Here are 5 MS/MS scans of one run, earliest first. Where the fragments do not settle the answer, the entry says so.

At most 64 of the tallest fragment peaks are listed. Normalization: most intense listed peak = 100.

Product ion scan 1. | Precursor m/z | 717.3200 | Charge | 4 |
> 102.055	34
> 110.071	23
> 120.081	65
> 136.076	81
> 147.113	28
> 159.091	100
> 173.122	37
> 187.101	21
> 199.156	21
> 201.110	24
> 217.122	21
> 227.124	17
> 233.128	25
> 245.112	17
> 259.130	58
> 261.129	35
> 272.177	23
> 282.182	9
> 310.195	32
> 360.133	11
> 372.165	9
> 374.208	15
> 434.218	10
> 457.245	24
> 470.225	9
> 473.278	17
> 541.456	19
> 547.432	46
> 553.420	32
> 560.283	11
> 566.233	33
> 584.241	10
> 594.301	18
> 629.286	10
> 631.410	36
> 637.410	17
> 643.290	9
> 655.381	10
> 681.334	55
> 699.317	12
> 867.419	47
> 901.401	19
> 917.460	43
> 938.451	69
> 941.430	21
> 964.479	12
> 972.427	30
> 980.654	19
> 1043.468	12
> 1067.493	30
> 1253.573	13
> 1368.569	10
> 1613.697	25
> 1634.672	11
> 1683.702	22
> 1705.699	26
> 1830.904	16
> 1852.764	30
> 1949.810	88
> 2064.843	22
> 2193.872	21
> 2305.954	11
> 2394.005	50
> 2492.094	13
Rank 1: YPIVSIEDPFAEDDWEAWSHFYK + a sodium ion in place of a proton (+21.982 Da) (site open) 90%
Assigned peaks: 159.091 [imm(W)], 1949.810 [y15], 136.076 [imm(Y)], 938.451 [y7], 120.081 [imm(F)], 681.334 [y5], 2394.005 [y19], 867.419 [y6], 917.460 [b8], 102.055 [imm(E)], 1852.764 [y14], 1067.493 [y8], 147.113 [y1], 1705.699 [y13], 233.128 [a2], 1613.697 [b14], 457.245 [y3], 110.071 [imm(H)], 2064.843 [y16], 2193.872 [y17], 594.301 [y4], 473.278 [b4], 374.208 [b3], 1253.573 [y9], 1634.672 [y12], 434.218 [y6(2+)], 655.381 [b6-18], 372.165 [internal SHF]

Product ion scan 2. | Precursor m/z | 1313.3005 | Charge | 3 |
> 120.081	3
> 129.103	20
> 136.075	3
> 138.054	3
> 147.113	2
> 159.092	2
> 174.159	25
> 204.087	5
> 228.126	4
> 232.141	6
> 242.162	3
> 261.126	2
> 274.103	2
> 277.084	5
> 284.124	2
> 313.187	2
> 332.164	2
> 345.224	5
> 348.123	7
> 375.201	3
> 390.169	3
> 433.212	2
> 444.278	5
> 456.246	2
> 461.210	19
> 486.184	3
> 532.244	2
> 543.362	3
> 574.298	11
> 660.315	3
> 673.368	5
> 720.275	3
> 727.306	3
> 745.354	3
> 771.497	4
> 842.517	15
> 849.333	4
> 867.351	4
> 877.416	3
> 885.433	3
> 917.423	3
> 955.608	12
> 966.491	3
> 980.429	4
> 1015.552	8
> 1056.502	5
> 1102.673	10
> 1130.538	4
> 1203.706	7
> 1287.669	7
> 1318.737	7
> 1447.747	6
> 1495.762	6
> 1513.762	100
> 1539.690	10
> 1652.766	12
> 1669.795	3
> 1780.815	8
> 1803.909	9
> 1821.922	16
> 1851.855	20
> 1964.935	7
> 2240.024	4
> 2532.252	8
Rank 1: VFM(ox)EQPHYTENFIQAIM(ox)EAIPEGSQGATLVIGGDGR 35% or VFMEQP(ox)HYTENFIQAIM(ox)EAIPEGSQGATLVIGGDGR 5%
These differ only in where the modification sits.
Assigned peaks under the best match: 1513.762 [y16], 1851.855 [b15], 461.210 [y5], 1652.766 [b13], 574.298 [y6], 1539.690 [b12], 1015.552 [y11], 1780.815 [b14], 348.123 [internal M(ox)EA], 1287.669 [y14], 1964.935 [b16], 232.141 [y2], 1495.762 [y16-18], 673.368 [y7], 1056.502 [b17(2+)], 277.084 [internal M(ox)E], 120.081 [imm(F)], 917.423 [b15-18(2+)], 136.075 [imm(Y)], 390.169 [internal IM(ox)E], 332.164 [internal AIM(ox)], 313.187 [internal IQA], 261.126 [internal IM(ox)], 284.124 [internal PEG], 274.103 [internal EGS]

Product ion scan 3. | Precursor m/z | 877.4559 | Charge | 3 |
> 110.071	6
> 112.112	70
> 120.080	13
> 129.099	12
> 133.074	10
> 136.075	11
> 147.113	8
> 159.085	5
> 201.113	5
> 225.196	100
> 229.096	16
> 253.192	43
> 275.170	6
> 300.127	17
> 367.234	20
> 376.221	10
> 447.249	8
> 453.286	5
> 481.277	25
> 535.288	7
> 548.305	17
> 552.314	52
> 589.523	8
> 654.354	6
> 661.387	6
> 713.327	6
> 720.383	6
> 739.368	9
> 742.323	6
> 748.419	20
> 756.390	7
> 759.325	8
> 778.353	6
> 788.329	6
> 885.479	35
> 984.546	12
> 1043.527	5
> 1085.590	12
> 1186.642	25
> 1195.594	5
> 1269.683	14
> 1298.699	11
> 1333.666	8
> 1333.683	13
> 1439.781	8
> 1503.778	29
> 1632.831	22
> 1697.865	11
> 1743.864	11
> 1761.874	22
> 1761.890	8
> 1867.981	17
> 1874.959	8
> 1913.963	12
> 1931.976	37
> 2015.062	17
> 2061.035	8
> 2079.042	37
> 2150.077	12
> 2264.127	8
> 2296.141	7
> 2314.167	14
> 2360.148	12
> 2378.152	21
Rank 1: (+26)-IINNAFGIEEGLM(ox)TTVHSITATQK 85%
Modifications: an acetaldehyde adduct on the N-terminus and oxidation on M13
Error: +1.4 ppm
Assigned peaks: 225.196 [a2], 112.112 [a1], 552.314 [b5], 253.192 [b2], 1931.976 [y18], 2079.042 [y19], 885.479 [y8], 1503.778 [y14], 1186.642 [y11], 481.277 [b4], 1761.874 [y16], 1632.831 [y15], 2378.152 [y22], 367.234 [b3], 748.419 [y7], 1867.981 [y18-64], 548.305 [y5], 2314.167 [y22-64], 1269.683 [y12-64], 120.080 [imm(F)], 1333.683 [y12], 2360.148 [y22-18], 2150.077 [y20], 1085.590 [y10], 1913.963 [y18-18], 984.546 [y9], 1697.865 [y16-64], 1743.864 [y16-18], 376.221 [y3], 739.368 [b7-17], 1874.959 [y17], 147.113 [y1], 2264.127 [y21], 447.249 [y4], 1439.781 [y14-64], 2061.035 [y19-18], 535.288 [b5-17], 275.170 [y2], 110.071 [imm(H)], 661.387 [y6]

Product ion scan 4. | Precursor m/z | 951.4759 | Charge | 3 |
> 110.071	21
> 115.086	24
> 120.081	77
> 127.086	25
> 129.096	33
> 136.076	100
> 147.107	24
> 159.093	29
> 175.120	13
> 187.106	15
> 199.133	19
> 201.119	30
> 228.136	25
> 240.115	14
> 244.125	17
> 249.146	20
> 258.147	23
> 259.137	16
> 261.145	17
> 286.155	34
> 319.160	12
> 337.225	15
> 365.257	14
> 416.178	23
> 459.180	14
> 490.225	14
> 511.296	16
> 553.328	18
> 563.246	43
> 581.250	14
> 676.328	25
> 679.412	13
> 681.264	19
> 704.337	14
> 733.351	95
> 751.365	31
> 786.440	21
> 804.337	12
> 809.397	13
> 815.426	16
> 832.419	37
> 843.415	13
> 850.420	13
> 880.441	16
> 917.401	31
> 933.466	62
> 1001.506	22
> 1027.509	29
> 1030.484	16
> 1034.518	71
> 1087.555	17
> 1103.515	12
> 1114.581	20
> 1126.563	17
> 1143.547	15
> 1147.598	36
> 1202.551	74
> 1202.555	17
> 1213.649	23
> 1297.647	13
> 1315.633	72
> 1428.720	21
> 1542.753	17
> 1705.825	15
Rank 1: unassigned

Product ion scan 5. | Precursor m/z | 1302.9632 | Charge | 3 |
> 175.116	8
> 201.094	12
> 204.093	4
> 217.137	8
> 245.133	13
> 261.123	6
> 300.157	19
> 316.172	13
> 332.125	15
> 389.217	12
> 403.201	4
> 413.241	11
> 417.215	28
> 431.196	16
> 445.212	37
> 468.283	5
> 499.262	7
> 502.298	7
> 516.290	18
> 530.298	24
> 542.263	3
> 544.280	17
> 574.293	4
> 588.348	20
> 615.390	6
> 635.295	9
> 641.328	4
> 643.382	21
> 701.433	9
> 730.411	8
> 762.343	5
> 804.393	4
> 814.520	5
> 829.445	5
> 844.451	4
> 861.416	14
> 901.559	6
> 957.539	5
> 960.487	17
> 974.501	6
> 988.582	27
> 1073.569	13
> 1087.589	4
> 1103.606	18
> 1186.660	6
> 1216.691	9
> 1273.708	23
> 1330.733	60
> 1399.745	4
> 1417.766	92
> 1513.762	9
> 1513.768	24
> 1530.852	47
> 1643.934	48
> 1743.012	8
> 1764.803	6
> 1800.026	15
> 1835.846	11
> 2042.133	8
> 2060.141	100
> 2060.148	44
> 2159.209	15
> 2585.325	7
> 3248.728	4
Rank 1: VFMEQPHYTENFIQAIMEAIPEGSQGATLVIGGDGR with an M+1 precursor 40%
Assigned peaks: 1835.846 [b15], 635.295 [b5], 1513.762 [y16], 175.116 [y1], 1764.803 [b14], 762.343 [b12(2+)], 574.293 [y6]

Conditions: The protease used was trypsin.